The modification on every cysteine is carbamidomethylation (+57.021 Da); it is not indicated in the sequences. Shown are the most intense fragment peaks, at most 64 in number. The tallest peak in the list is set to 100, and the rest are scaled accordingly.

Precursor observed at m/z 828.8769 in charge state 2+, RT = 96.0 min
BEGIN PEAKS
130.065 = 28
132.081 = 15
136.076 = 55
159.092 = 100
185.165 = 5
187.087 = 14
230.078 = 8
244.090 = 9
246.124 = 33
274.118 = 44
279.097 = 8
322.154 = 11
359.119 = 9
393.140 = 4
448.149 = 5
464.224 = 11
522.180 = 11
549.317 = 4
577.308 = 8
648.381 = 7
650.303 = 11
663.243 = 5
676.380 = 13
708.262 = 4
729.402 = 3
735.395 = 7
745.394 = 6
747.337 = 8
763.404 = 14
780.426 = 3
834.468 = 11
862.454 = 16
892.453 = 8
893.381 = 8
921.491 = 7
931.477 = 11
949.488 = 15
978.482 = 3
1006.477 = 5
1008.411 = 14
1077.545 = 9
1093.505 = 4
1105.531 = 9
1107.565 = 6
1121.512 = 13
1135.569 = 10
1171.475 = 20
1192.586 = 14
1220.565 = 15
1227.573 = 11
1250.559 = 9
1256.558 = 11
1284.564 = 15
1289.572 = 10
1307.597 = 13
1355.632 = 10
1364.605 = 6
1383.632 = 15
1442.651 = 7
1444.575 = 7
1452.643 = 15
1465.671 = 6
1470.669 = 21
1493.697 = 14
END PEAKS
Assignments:
| m/z | ion |
|---|---|
| 464.224 | y4 |
| 650.303 | y5 |
| 893.381 | y7 |
| 1008.411 | y8 |
| 1171.475 | y9 |
| 1444.575 | y11 |
| 1250.559 | b10 |
| 185.165 | a2 |
| 359.119 | int(DNE) |
| 393.140 | int(YDN) |
| 522.180 | int(YDNE) |
| 136.076 | immonium Y |
| 159.092 | immonium W |
Ranked matches:
- LVSWYDNEWGYS(-h2o)R (70%)
- none of these (30%)
Observed mass: 1655.739 Da

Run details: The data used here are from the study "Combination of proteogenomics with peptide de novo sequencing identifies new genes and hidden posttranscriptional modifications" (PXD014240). The sample was obtained from Sordaria macrospora. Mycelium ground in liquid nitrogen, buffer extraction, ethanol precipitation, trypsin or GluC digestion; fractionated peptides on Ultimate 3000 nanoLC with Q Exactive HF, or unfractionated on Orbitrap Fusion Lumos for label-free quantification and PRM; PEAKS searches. Recorded for this sample: strain: R19027 (wild type); genotype: wild type; genome: PRJNA391581; material: mycelium; time: 7 days; medium: BMM liquid medium; method: trypsin digestion, pH 8. Peptides were generated by digestion with trypsin.